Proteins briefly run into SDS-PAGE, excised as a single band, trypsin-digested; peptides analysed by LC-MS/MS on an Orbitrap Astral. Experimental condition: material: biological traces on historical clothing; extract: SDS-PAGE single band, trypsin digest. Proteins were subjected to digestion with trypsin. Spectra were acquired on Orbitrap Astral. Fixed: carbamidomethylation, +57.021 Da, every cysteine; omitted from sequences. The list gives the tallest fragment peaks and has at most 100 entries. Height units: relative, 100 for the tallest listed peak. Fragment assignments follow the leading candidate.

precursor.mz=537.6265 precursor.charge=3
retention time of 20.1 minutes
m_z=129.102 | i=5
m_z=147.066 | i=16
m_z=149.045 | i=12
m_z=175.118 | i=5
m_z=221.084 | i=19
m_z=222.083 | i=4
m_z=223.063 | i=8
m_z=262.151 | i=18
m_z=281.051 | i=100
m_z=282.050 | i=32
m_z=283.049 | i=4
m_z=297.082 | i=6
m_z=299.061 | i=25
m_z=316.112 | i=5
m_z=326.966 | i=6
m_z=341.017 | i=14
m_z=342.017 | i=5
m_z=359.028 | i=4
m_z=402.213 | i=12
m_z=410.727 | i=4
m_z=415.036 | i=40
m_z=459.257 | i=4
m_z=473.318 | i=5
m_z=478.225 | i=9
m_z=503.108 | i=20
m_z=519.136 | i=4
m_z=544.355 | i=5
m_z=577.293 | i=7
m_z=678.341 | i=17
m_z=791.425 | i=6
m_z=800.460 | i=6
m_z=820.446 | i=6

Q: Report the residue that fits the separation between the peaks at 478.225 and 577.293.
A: Taking the difference yields 99.068, in agreement with valine (V), residue mass 99.068.

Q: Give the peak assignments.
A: y1 175.118 | y2 262.151 | y4 478.225 | y5 577.293 | y6 678.341 | y7 791.425 | b6 820.446 | b6++ 410.727 | b6-NH3++ 402.213

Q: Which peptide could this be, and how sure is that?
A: KRPFYQLTVTDSR (0.99)

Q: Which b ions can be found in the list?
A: b6.

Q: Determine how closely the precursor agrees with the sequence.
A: Calculation gives m/z 537.6265, hence an error of 0.0 ppm.

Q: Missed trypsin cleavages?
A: Yes: after K1 (1 in all).